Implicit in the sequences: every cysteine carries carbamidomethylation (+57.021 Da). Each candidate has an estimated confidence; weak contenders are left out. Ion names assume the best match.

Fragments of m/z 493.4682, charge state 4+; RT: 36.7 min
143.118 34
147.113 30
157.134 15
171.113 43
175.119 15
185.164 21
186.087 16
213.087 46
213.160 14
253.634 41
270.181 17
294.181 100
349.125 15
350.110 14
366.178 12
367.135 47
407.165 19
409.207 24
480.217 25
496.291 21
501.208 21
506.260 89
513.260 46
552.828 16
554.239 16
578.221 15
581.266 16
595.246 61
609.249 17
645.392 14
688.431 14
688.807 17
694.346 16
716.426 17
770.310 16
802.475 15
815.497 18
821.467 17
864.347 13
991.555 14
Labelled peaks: y1 (147.113) | internal-DP (213.087) | y4++ (253.634) | y2 (294.181) | b3-H2O (349.125) | b3-NH3 (350.110) | internal-HID (366.178) | b3 (367.135) | internal-PGDH (407.165) | y3 (409.207) | b4 (480.217) | b9++ (501.208) | y4 (506.260) | internal-PGDHF (554.239) | b5-NH3 (578.221) | y15+++ (581.266) | b5 (595.246) | b11-H2O++ (609.249) | y12++ (688.807) | b8 (864.347)
Sequence: DNHIDPGDHFSETPDFK
Conf.: confident, 99%
Modified residues: none; Share of listed intensity explained: 62%; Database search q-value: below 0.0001; Protein: nicotinamidase (RAM_39660, A0A9R0P536); Location: 49-65; Measured neutral mass: 1969.844 Da; Order taken from the database: D1-N2, P6-D8, F10-T13

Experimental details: This sample is of Amycolatopsis mediterranei S699 origin. The enzyme used for digestion was trypsin. Instrument = Q Exactive.